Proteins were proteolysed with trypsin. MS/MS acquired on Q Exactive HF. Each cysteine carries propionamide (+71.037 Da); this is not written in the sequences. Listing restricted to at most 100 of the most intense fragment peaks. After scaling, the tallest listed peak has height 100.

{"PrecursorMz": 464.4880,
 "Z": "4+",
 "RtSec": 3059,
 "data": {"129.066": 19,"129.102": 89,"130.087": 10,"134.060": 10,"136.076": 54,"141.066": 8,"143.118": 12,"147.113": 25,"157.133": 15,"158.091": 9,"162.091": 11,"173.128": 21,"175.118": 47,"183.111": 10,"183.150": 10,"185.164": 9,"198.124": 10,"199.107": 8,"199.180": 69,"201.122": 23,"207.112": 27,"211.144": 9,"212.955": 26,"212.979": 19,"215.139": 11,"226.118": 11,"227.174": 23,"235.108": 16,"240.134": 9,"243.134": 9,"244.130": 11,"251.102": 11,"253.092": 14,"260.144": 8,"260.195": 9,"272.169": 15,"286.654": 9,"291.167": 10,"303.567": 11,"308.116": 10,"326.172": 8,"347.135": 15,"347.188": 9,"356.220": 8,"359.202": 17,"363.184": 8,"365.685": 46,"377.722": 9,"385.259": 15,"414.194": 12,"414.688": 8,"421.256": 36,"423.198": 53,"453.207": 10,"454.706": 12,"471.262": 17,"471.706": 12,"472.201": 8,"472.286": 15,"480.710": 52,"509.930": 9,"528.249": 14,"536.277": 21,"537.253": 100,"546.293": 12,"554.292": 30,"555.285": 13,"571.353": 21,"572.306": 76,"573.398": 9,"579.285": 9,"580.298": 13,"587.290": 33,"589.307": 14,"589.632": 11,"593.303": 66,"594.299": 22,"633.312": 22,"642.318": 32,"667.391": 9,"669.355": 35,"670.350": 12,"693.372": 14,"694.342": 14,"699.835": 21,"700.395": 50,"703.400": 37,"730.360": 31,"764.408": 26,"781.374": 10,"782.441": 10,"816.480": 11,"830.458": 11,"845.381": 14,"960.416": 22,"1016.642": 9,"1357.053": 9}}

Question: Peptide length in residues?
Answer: 17 residues.

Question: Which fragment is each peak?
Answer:
129.066  b2
158.091  y1-NH3
173.128  internal-SL-CO
175.118  y1
183.111  internal-SL-H2O
183.150  internal-PL-CO
199.180  internal-LL-CO
201.122  internal-SL
211.144  internal-PL
227.174  internal-LL
244.130  internal-KD
253.092  internal-DH
286.654  b6^2
326.172  b7-H2O^2
365.685  y6^2
414.194  y7-H2O^2
414.688  y7-NH3^2
421.256  y3
423.198  y7^2
471.706  y8-H2O^2
472.201  y8-NH3^2
480.710  y8^2
528.249  y9-H2O^2
536.277  y4
537.253  y9^2
554.292  b6-H2O
572.306  b6
593.303  y5
633.312  y11-H2O^2
642.318  y11^2
669.355  b7
699.835  y12^2
730.360  y6
782.441  b8
845.381  y7
960.416  y8

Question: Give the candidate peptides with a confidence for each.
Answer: AGSLKDPLLDDHGDFVR
Match confidence: very high, 99%

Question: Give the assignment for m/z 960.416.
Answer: Assignment for m/z 960.416: y8, i.e. the last 8 residues (DDHGDFVR), charge 1+.